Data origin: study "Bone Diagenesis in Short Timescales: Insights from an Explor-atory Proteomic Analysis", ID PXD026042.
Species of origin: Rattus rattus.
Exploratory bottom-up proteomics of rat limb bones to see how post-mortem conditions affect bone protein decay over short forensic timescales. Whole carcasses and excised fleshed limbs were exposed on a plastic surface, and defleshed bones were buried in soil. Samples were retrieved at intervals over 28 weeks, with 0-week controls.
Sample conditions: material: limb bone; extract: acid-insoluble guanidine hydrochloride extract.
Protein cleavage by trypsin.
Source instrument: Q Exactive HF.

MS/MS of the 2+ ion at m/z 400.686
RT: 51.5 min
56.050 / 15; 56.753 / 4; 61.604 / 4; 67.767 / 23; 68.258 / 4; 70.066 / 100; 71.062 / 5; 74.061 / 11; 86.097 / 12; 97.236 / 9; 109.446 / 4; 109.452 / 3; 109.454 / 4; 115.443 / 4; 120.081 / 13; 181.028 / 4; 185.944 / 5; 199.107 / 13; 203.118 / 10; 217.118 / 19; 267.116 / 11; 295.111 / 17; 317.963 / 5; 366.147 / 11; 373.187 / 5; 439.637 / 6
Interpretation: M[+15.9949]FAAFPT
Match confidence: 90%
Other candidates: n/a
Modifications: oxidation on M1; Chemical formula: C38H53N7O10S; Theoretical neutral mass: 799.3575 Da; Matched intensity: 62%; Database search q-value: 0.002; Measured neutral mass: 799.357 Da; Specificity: one end was not made by the enzyme; Residues the ladder does not order: M1-F2, A4-F5, P6-T7
Annotation:
y2: 217.118
b2: 295.111
b3: 366.147
y2-H2O: 199.107
b4-CH4SO: 373.187
a2: 267.116
imm(P): 70.066
imm(T): 74.061
imm(F): 120.081